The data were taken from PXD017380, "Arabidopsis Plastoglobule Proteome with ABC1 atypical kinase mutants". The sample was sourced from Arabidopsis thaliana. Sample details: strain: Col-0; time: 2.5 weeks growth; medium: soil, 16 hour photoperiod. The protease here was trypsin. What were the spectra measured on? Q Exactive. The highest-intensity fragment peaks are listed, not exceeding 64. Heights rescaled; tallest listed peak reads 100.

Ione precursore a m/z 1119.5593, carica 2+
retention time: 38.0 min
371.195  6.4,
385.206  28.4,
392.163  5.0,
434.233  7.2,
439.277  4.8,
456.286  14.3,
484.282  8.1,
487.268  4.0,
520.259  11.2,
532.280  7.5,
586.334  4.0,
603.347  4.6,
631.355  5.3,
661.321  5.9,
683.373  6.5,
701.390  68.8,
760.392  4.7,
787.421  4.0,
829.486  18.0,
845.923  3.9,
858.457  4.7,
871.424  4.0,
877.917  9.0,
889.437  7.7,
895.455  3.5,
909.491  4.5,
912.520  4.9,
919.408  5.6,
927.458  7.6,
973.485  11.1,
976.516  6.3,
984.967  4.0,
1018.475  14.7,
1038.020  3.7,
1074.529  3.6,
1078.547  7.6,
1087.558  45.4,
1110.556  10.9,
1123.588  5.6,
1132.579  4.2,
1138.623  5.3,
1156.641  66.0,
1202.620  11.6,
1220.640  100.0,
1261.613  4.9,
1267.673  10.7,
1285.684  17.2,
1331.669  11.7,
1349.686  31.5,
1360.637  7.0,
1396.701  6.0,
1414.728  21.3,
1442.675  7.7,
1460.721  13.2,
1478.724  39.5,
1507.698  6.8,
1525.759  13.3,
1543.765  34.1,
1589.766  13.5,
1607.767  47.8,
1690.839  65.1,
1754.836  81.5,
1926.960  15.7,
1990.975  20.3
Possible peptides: {"VGLDVFEEEPFM[Oxidation]KPGLADTK": "confident, 99%"}
Modifications: oxidation on M12; Bond coverage: 13 of 19; Neutral mass: 2237.104 Da; Order taken from the database: V1-L3, P14-L16, A17-D18, T19-K20
Annotation:
  385.206 b4
  392.163 internal-PFM[Oxidation]
  434.233 y4
  456.286 a5
  484.282 b5
  520.259 internal-PFM[Oxidation]K
  631.355 b6
  683.373 y7-H2O
  701.390 y7
  760.392 b7
  829.486 y8
  845.923 y15-CH4SO(2+)
  871.424 b8-H2O
  877.917 y15(2+)
  889.437 b8
  895.455 y16-CH4SO(2+)
  912.520 y9-CH4SO
  927.458 y16(2+)
  976.516 y9
  984.967 y17(2+)
  1018.475 b9
  1087.558 p-CH4SO(2+)
  1110.556 p-H2O(2+)
  1123.588 y10
  1156.641 y11-CH4SO
  1202.620 y11-H2O
  1220.640 y11
  1285.684 y12-CH4SO
  1331.669 y12-H2O
  1349.686 y12
  1414.728 y13-CH4SO
  1460.721 y13-H2O
  1478.724 y13
  1543.765 y14-CH4SO
  1589.766 y14-H2O
  1607.767 y14
  1690.839 y15-CH4SO
  1754.836 y15
  1926.960 b18-CH4SO
  1990.975 b18